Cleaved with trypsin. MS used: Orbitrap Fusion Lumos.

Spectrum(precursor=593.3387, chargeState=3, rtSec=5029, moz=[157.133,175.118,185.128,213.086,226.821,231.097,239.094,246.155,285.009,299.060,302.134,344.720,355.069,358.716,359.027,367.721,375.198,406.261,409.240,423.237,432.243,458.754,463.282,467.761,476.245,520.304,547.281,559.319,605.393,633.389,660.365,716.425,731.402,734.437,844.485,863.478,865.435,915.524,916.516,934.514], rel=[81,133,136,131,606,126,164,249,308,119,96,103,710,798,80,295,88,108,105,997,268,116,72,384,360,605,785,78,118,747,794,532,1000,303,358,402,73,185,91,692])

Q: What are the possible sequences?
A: [TMTpro]-TGGLTEALALATEAR (confidence 0.99)

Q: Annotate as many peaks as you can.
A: internal AL-28 157.133 | y1 175.118 | internal AL 185.128 | internal TE-18 213.086 | internal TE 231.097 | y2 246.155 | internal TEA 302.134 | y3 375.198 | b1 406.261 | b2 463.282 | y4 476.245 | b3 520.304 | y5 547.281 | a4 605.393 | b4 633.389 | y6 660.365 | b5-18 716.425 | y7 731.402 | b5 734.437 | y8 844.485 | b6 863.478 | y9 915.524 | b7 934.514